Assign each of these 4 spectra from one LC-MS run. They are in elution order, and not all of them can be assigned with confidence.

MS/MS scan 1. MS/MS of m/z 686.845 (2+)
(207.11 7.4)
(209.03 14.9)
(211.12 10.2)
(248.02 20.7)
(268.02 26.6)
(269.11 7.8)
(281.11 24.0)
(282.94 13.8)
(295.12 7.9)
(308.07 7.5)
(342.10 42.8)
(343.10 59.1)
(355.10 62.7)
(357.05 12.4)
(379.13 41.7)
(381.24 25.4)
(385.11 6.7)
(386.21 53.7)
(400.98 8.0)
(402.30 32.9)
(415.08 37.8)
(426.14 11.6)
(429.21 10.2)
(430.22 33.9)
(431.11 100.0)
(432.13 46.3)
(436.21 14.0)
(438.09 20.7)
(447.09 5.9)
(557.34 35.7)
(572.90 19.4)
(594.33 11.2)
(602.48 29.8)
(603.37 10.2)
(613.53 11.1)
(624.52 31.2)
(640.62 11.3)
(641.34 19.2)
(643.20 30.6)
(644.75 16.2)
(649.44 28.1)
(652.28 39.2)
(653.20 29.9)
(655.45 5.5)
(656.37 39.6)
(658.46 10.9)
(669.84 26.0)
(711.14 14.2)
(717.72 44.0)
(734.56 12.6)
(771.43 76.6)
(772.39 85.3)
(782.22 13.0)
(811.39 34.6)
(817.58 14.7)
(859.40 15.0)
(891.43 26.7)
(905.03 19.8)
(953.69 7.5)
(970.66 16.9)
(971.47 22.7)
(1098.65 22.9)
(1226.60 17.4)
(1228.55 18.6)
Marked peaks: b2-H2O = 268.02 | y3-H2O = 385.11 | b7^2 or y3-NH3 = 386.21 | b3 = 415.08 | b5 = 557.34 | y5 = 602.48 | y5 isotope = 603.37 | b6 = 656.37 | y6 = 717.72 | b7 = 771.43 | b9-NH3 = 953.69 | b9 = 970.66 | b10 = 1098.65 | b11 = 1226.60
Ranked matches:
1. REEAAVDAQQQK [80%]

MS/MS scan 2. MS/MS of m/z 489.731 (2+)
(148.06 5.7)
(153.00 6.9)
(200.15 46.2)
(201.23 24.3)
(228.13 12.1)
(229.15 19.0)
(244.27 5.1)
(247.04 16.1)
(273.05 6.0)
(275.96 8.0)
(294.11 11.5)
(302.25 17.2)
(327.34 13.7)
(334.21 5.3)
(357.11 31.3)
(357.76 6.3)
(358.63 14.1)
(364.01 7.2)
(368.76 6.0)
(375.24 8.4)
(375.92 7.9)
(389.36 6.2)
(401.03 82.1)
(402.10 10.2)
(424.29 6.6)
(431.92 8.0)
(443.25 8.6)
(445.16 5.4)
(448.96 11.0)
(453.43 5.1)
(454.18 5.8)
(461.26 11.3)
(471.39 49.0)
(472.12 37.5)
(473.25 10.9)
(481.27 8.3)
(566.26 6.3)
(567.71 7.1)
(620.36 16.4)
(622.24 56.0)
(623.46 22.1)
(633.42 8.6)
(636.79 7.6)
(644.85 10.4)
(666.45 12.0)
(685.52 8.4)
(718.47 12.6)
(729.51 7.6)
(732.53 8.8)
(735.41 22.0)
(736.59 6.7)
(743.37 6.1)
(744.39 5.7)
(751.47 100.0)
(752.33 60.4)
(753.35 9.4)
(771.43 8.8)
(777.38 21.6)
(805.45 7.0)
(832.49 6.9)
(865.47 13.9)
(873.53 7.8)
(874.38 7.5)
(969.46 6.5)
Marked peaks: a2 = 200.15 | b2 = 228.13 | y2 = 294.11 | b3 = 357.11 | a4 = 443.25 | b4-NH3 = 454.18 | b4 = 471.39 | y5 = 622.24 | y6 = 751.47 | y6 isotope = 752.33
Ranked matches:
1. NLQ[+0.9840]NVDM[+15.9949]K [75%]
2. N[+0.9840]LQNVDM[+15.9949]K [20%]

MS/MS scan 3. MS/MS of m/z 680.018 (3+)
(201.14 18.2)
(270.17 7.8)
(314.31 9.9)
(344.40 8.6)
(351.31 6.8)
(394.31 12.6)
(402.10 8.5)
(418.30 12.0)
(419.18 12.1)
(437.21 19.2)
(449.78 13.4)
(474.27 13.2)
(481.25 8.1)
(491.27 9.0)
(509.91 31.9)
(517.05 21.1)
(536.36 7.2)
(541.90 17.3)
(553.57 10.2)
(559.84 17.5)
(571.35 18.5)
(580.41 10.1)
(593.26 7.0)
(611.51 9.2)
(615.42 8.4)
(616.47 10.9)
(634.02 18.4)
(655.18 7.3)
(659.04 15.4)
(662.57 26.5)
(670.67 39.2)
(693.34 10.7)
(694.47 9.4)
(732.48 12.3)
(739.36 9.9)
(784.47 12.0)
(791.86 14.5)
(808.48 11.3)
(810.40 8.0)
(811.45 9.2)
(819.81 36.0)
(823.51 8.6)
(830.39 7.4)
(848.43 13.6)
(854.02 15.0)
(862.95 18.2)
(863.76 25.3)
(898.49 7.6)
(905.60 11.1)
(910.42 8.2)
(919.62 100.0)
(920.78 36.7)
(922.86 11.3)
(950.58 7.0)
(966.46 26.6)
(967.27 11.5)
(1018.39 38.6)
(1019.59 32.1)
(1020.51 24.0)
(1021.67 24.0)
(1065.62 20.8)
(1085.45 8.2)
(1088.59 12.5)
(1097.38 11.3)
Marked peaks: b2 = 201.14 | b3 = 314.31 | y3 = 418.30 | y10^3 = 419.18 | y8^2 = 509.91 | b6 = 571.35 | b7 = 670.67 | y5 = 693.34 | b8 = 784.47 | y6 = 808.48 | y14-H2O^2 = 810.40 | y14^2 = 819.81 | y15^2 = 862.95 | y16^2 = 919.62 | y8 = 1018.39
Ranked matches:
1. TVISGLVNHVPLDQM[+15.9949]Q[+0.9840]NR [35%]
2. TVISGLVNHVPLDQ[+0.9840]M[+15.9949]QNR [35%]
3. TVISGLVNHVPLDQM[+15.9949]QN[+0.9840]R [25%]

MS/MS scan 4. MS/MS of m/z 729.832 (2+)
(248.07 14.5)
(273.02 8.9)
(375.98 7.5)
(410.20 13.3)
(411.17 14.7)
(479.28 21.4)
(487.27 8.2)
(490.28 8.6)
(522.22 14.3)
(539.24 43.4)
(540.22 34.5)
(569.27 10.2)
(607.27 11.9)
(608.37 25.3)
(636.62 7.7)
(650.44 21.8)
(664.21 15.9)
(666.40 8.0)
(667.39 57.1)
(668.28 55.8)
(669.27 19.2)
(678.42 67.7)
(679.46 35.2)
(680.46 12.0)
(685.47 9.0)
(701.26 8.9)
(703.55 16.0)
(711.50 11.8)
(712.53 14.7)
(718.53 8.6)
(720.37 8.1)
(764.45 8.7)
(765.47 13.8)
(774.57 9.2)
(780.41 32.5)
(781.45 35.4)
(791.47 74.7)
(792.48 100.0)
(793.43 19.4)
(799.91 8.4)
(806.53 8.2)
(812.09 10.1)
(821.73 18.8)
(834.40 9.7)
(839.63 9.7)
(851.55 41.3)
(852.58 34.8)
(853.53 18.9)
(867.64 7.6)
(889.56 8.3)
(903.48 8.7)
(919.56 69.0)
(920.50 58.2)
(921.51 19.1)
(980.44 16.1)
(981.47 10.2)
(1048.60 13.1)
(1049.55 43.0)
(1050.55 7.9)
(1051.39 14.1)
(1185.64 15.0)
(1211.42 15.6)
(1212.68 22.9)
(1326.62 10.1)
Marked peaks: y3 = 410.20 | b4 = 479.28 | y4-NH3 = 522.22 | y4 = 539.24 | b5 = 608.37 | y5 = 667.39 | a7 = 764.45 | y6 = 780.41 | b7 = 792.48 | b7 isotope = 793.43 | y7-NH3 = 834.40 | y7 = 851.55 | b8-NH3 = 903.48 | y8 = 980.44 | y8 isotope = 981.47 | b9 = 1049.55 | b9 isotope = 1050.55 | y9 = 1051.39 | b10 = 1212.68 | b11 = 1326.62
Ranked matches:
1. LFM[+15.9949]AQ[+0.9840]ALQEYNN [35%]
2. LFM[+15.9949]AQALQ[+0.9840]EYNN [35%]
3. LFM[+15.9949]AQALQEYN[+0.9840]N [25%]

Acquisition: Digestion: trypsin. Data acquired on LTQ Orbitrap Elite. The fragment scans are low resolution (about ±0.5 m/z).